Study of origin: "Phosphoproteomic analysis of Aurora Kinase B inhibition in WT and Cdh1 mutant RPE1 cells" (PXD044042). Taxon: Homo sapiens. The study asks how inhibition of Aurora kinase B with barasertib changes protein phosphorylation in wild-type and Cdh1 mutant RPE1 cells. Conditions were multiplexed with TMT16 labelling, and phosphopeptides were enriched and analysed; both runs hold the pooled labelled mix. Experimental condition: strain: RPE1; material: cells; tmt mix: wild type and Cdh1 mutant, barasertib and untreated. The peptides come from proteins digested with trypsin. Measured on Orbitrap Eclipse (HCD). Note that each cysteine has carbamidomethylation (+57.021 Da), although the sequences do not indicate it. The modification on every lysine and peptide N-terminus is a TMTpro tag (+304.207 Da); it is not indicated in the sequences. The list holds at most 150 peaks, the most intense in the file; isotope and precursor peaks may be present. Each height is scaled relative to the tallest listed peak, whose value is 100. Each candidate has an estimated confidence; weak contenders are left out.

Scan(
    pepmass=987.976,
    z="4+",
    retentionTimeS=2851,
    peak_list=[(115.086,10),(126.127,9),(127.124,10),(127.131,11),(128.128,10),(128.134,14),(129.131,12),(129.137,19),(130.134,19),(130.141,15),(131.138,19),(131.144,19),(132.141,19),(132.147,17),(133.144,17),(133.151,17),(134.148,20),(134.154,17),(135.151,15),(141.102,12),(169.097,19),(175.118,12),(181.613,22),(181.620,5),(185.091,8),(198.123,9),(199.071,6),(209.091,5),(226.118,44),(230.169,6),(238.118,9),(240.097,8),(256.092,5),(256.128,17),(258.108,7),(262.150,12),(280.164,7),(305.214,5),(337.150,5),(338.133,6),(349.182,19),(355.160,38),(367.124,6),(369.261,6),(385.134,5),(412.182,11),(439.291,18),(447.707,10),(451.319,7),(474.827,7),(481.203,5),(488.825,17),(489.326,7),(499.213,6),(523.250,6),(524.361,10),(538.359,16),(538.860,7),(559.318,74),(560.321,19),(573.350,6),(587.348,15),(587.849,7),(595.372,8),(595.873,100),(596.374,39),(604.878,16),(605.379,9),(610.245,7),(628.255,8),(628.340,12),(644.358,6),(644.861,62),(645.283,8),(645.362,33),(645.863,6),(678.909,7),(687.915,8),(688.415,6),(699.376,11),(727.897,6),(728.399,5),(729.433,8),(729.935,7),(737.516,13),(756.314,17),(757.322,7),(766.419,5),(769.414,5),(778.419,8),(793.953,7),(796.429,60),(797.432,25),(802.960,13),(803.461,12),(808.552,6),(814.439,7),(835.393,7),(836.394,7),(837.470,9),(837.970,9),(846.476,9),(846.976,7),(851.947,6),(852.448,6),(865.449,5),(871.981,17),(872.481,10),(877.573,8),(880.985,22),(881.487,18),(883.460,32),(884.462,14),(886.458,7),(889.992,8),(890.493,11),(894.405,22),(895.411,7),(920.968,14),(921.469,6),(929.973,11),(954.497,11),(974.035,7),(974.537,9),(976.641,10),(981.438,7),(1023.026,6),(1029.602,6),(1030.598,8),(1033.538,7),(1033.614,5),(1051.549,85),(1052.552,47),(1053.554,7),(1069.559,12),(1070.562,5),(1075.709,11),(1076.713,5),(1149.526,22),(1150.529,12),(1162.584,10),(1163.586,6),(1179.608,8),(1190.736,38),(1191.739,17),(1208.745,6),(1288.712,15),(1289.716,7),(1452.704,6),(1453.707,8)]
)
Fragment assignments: b6-H3PO4^2 at 595.873 | y11-H3PO4 at 1051.549 | y5 at 559.318 | b6^2 at 644.861 | y8-H3PO4 at 796.429 | y11-H3PO4 isotope at 1052.552 | int PQ at 226.118 | b6-H3PO4^2 isotope at 596.374 | int PQE at 355.160 | b6-H3PO4 at 1190.736 | b6^2 isotope at 645.362 | y9-H3PO4 at 883.460 | y8-H3PO4 isotope at 797.432 | y8 at 894.405 | y11 at 1149.526 | reporter at 134.148 | reporter at 131.138 | reporter at 132.141 | y5 isotope at 560.321 | y3 at 349.182 | reporter at 131.144 | reporter at 130.134 | int PA at 169.097 | reporter at 129.137 | b3-H3PO4^2 at 439.291 | reporter at 133.151 | reporter at 133.144 | reporter at 132.147 | reporter at 134.154 | int SPA at 256.128 | b4-H3PO4^2 at 488.825 | b6-H3PO4 isotope at 1191.739 | b5-H3PO4^2 at 538.359 | b5^2 at 587.348 | b6 at 1288.712 | reporter at 130.141 | reporter at 135.151 | y9-H3PO4 isotope at 884.462 | reporter at 128.134 | b1 at 737.516 | b10-H3PO4^2 at 802.960 | int PA-CO at 141.102 | b10-H3PO4^2 isotope at 803.461 | y6-H3PO4 at 628.340 | reporter at 129.131 | y1 at 175.118 | y11 isotope at 1150.529 | y2 at 262.150 | y7-H3PO4 at 699.376 | int PQEG at 412.182 | b12-H3PO4^2 isotope at 890.493 | y10-H3PO4 at 954.497 | b12-H2O^2 at 929.973 | b5-H3PO4 at 1075.709 | reporter at 127.131 | reporter at 128.128 | reporter at 127.124 | y8^2 at 447.707 | b4-H3PO4 at 976.641 | reporter at 126.127 | int SPA-H2O at 238.118 | b11-H3PO4^2 at 846.476 | int PQ-CO at 198.123 | b14-H3PO4^2 isotope at 974.537 | b3-H3PO4 at 877.573 | int PQEGSE at 628.255 | int QE-H2O at 240.097 | y15-H3PO4 isotope at 1453.707 | int PS at 185.091 | b12-H3PO4^2 at 889.992 | y12-H3PO4 at 1179.608 | b9-H2O^2 at 778.419 | b8-H3PO4^2 at 687.915 | b11-H3PO4^2 isotope at 846.976 | int QE at 258.108 | y9 at 981.438 | b6 isotope at 1289.716 | b4-H3PO4^2 isotope at 489.326 | b5^2 isotope at 587.849 | y11-H3PO4 2nd isotope at 1053.554 | b11-H2O^2 at 886.458 | b5-H3PO4^2 isotope at 538.860 | b14-H3PO4^2 at 974.035 | y8 isotope at 895.411 | y5^2 at 280.164 | b10^2 isotope at 852.448 | int PQEGS at 499.213 | b6^2 2nd isotope at 645.863 | b2 at 808.552 | b8-H2O^2 at 727.897 | b1^2 at 369.261 | b8-H3PO4^2 isotope at 688.415 | b10^2 at 851.947 | int PAPQE at 523.250 | b14^2 at 1023.026 | y15-H3PO4 at 1452.704 | whole tag at 305.214 | b5-H3PO4 isotope at 1076.713 | int PQE-H2O at 337.150 | b8-H2O^2 isotope at 728.399
What it could be:
#1 KAS[Phospho]VVDPSTESSPAPQEGSEQPASPAS[Phospho]PLSSR (almost certain)
Formula: C148[13C]14H266N40[15N]4O65P2 | Calculated monoisotopic mass: 3947.8688 Da | Matched intensity: 79% | Bond coverage: 13 of 31 | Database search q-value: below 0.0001 | Measured neutral mass: 3947.875 Da | Stretches of unproven order: S3-V5, P7-E10, S11-A14, P15-Q21, P22-A23, P25-S27, P28-L29